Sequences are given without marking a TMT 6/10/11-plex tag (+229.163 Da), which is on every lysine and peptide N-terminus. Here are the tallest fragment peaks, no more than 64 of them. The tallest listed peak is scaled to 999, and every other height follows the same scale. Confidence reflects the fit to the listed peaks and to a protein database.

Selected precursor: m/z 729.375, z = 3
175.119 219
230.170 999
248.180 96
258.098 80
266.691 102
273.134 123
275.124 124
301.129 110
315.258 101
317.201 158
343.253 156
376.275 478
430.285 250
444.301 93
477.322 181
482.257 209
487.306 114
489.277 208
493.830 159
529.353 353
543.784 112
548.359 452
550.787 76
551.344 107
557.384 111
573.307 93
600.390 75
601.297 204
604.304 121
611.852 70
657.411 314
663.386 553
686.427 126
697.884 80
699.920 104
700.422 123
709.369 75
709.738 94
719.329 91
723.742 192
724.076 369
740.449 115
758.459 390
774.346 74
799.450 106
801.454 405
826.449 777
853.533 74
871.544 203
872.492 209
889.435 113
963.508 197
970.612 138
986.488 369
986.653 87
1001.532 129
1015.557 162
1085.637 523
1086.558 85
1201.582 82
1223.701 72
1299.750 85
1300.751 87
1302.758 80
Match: ITLEDAEAQPGIDDGTGVR
Confidence: 99%
Alternative assignments: none
PTMs: only the fixed ones | Formula: C89[13C]4H153N24[15N]O35 | Monoisotopic mass: 2185.1065 Da | Explained intensity: 28% | Source protein: RH62530p (Listericin, Q8MYT6) | Protein positions: 28-46
Peak annotations: 175.119 y1+, 230.170 whole tag, 315.258 a1+, 343.253 b1+, 444.301 b2+, 489.277 y5+, 557.384 b3+, 604.304 y6+, 686.427 b4+, 719.329 y7+, 801.454 b5+, 872.492 b6+, 889.435 y9+, 986.488 y10+, 1001.532 b7+

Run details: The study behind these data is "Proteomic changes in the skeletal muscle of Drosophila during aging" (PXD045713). The material is from Drosophila melanogaster. Sample conditions: run type: fraction series; strain: w1118; material: thorax (skeletal muscle), male; mixed conditions: age 1 week and 8 weeks; fraction: 2. Digested with trypsin. For these measurements the instrument was Orbitrap Fusion and fragmentation was done by HCD.